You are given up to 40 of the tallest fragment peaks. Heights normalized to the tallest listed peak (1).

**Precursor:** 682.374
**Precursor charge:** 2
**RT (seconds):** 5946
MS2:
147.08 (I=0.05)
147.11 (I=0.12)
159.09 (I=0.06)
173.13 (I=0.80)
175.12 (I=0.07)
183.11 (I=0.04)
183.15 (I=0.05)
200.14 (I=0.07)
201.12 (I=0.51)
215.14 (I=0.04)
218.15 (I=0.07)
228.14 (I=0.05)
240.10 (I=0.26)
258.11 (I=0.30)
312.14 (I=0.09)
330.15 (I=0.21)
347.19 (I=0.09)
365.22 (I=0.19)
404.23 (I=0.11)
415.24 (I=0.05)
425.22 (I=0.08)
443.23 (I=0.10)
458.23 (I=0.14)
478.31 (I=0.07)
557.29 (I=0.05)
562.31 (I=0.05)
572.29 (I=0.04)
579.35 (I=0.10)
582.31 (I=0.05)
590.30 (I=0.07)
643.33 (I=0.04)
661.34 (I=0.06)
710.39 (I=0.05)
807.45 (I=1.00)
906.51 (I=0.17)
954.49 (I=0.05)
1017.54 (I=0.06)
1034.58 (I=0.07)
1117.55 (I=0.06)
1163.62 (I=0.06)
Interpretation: SLEQVPMTIFAK (very likely, 90%)
Mods: none
Elemental formula: C62H102N14O18S
Calculated monoisotopic mass: 1362.7217 Da
Bonds covered: 10 of 11
From protein: Uroporphyrinogen decarboxylase (A0A8R2ALX9)
Location: 249-260
Taxon: Bombyx mori
Measured neutral mass: 1362.733 Da
Order not fixed by the main ion series: S1-L2
Labelled peaks: 147.11 (y1+); 173.13 (a2+); 183.11 (b2-H2O+); 200.14 (y2-H2O+); 201.12 (b2+); 215.14 (int(TI)); 218.15 (y2+); 228.14 (int(QV)); 240.10 (int(EQ-H2O)); 258.11 (int(EQ)); 312.14 (int(PMT-H2O)); 330.15 (int(PMT)); 365.22 (y3+); 404.23 (y7++); 443.23 (int(PMTI)); 458.23 (b4+); 478.31 (y4+); 557.29 (b5+); 579.35 (y5+); 582.31 (y10++); 590.30 (int(PMTIF)); 661.34 (int(PMTIFA)); 710.39 (y6+); 807.45 (y7+); 906.51 (y8+); 1017.54 (y9-NH3+); 1034.58 (y9+); 1163.62 (y10+)

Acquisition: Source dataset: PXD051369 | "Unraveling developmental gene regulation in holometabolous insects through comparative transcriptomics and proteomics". Sample: Bombyx mori. Sample conditions: material: whole animal; time: pupa, day 3 post-pupation; stage: pupa. Protease used: trypsin. Fragment spectra were generated by HCD and measured on Orbitrap Exploris 480.